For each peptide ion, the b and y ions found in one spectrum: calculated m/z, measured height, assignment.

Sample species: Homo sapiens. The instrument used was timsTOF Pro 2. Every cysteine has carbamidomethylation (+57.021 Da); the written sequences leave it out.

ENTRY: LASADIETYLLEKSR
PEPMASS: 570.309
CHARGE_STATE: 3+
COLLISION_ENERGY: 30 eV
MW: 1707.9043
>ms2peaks
390.246 = 9 <y3>
458.225 = 29 <b5>
505.287 = 45 <y8^2>
519.289 = 46 <y4>
569.809 = 22 <y9^2>
626.351 = 37 <y10^2>
632.373 = 59 <y5>
683.864 = 70 <y11^2>
700.351 = 10 <b7>
719.383 = 42 <y12^2>
724.388 = 30 <b13^2>
745.457 = 24 <y6>
762.899 = 100 <y13^2>
767.904 = 24 <b14^2>
798.417 = 20 <y14^2>
801.399 = 22 <b8>
908.520 = 14 <y7>
1009.568 = 54 <y8>
1077.546 = 19 <b10>
1138.610 = 98 <y9>
1251.694 = 9 <y10>

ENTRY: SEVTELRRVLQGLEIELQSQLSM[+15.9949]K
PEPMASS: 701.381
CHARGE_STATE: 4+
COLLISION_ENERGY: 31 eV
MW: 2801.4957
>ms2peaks
381.180 = 68 <y3>
475.752 = 33 <y8^2>
494.264 = 33 <y4>
622.323 = 26 <y5>
656.373 = 60 <b11^2>
661.337 = 21 <y11^2>
684.883 = 42 <b12^2>
709.355 = 42 <y6>
805.947 = 100 <b14^2>
810.419 = 19 <y14^2>
837.413 = 30 <y7>
862.489 = 43 <b15^2>
927.010 = 86 <b16^2>
950.498 = 31 <y8>
983.552 = 5 <b17^2>
1047.581 = 26 <b18^2>
1079.540 = 23 <y9>
1091.097 = 29 <b19^2>
1192.624 = 5 <y10>

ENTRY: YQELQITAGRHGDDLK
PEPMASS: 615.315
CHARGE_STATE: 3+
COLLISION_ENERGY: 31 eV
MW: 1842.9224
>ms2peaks
292.129 = 74 <b2>
375.224 = 58 <y3>
421.172 = 100 <b3>
484.749 = 66 <y9^2>
534.256 = 40 <b4>
547.272 = 58 <y5>
591.815 = 52 <y11^2>
655.844 = 67 <y12^2>
662.314 = 76 <b5>
684.331 = 28 <y6>
712.386 = 74 <y13^2>
735.360 = 68 <b13^2>
775.398 = 84 <b6>
776.908 = 66 <y14^2>
840.937 = 82 <y15^2>
876.446 = 40 <b7>
897.454 = 19 <y8>
1069.538 = 92 <y10>
1182.623 = 10 <y11>
1310.681 = 96 <y12>

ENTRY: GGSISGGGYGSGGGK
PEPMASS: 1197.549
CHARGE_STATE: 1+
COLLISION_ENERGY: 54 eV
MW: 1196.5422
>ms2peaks
318.177 = 94 <y4>
405.209 = 36 <y5>
459.220 = 65 <b6>
462.231 = 67 <y6>
625.294 = 63 <y7>
682.315 = 89 <y8>
736.326 = 66 <b9>
739.337 = 58 <y9>
793.348 = 52 <b10>
796.358 = 71 <y10>
880.380 = 100 <b11>
883.390 = 48 <y11>
937.401 = 44 <b12>
994.422 = 31 <b13>
996.474 = 37 <y12>
1051.444 = 62 <b14>
1083.506 = 44 <y13>